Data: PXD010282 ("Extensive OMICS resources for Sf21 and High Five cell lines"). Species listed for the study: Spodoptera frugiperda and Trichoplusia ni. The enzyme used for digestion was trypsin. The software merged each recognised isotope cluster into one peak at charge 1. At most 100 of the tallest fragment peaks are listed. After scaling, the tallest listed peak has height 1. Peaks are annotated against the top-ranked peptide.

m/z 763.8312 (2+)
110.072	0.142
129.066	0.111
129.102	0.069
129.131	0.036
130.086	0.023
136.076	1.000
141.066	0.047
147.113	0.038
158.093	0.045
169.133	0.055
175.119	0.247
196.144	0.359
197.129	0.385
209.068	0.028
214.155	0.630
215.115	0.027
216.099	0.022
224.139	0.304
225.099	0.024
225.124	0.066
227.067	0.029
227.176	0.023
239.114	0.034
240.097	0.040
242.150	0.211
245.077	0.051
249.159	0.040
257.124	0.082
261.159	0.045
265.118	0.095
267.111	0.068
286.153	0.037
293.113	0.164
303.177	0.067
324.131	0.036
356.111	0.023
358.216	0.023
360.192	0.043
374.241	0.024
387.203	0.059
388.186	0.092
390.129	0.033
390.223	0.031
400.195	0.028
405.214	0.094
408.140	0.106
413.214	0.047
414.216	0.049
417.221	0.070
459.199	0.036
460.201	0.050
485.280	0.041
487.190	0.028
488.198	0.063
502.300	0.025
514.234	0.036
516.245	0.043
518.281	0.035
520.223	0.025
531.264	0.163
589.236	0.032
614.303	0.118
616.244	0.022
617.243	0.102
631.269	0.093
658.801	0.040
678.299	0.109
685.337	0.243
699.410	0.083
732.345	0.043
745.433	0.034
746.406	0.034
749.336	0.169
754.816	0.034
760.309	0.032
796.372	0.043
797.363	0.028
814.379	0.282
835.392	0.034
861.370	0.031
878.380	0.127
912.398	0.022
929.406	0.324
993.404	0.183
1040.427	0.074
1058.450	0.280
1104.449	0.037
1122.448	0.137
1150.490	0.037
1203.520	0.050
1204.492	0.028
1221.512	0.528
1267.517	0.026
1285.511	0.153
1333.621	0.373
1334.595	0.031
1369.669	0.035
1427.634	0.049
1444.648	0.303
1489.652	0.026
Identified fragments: {"y(1)": 175.119, "y(2)": 303.177, "y(3)": 417.221, "y(4)": 531.264, "y(5)": 678.299, "y(6)": 749.336, "y(7)": 878.380, "y(8)": 993.404, "y(9)": 1122.448, "y(10)": 1285.511, "b(2)": 242.150, "b(3)": 405.214, "y(1)-NH3": 158.093, "y(2)-NH3": 286.153, "y(3)-NH3": 400.195, "y(4)-NH3": 514.234, "y(5)-CH4SO": 614.303, "y(6)-CH4SO": 685.337, "y(7)-CH4SO": 814.379, "y(8)-CH4SO": 929.406, "y(8)-H2O^2": 488.198, "y(9)-CH4SO": 1058.450, "y(10)-CH4SO": 1221.512, "y(11)-CH4SO": 1334.595, "b(2)-H2O": 224.139, "b(2)-NH3": 225.124, "b(3)-H2O": 387.203, "b(3)-NH3": 388.186, "b(4)-H2O": 516.245, "b(5)-H2O": 631.269, "b(6)-H2O": 760.309, "a(2)": 214.155, "int. ED-H2O": 227.067, "int. ED": 245.077, "int. YE-CO": 265.118, "int. YE": 293.113, "int. YED-H2O": 390.129, "int. YED": 408.140, "immonium Y": 136.076}
Ranking:
1) QLYEDEAM[Oxidation]NNQR 99%
PTMs: oxidation on M8
Molecular formula: C61H95N19O25S
Share of listed intensity explained: 63%
Backbone bonds with an ion: 10 of 11
Neutral mass: 1525.648 Da
Order not fixed by the main ion series: Q1-L2